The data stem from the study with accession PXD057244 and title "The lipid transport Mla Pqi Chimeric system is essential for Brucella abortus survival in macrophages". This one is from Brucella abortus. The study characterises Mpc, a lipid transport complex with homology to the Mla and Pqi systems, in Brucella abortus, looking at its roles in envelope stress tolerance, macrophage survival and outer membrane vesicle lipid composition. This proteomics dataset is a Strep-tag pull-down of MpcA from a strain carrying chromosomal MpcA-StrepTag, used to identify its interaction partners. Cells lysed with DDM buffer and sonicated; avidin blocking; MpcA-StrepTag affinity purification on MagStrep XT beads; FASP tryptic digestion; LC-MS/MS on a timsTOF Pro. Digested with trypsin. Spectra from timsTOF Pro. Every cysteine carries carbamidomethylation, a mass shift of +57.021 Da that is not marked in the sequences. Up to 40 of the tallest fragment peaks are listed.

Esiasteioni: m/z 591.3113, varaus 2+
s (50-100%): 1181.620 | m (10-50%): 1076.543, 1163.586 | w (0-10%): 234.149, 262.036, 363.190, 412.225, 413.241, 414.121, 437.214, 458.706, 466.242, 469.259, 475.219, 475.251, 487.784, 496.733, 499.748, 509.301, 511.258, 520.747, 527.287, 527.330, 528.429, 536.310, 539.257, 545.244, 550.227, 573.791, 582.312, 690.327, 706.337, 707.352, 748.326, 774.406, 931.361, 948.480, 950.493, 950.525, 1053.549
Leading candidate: KYREELESK
Estimated confidence: strong, 90%
Modified residues: none
Chemical formula: C51H84N14O18
Monoisotopic mass: 1180.6088 Da
Matched intensity: 55%
Organism: Brucella abortus
Fragment assignments: 234.15 = y2 | 363.19 = y3 | 948.48 = b7 | 437.21 = y7-NH3²⁺ | 582.31 = parent-H2O²⁺ | 1181.62 = parent